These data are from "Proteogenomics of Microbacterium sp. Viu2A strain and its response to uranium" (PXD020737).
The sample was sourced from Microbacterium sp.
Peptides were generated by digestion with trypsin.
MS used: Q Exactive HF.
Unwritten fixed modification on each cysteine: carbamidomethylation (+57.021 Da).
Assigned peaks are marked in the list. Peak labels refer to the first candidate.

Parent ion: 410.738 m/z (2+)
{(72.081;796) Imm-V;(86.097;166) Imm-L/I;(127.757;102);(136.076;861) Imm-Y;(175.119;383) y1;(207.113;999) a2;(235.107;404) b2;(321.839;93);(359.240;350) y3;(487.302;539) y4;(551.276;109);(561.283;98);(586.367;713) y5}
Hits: {"AYVQAIR": 0.99}
Backbone bonds with an ion: 4 of 6
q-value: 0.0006
From protein: Aspartyl/glutamyl-tRNA(Asn/Gln) amidotransferase subunit B (gatB, A0AAJ5VEL0)
Neutral mass: 819.461 Da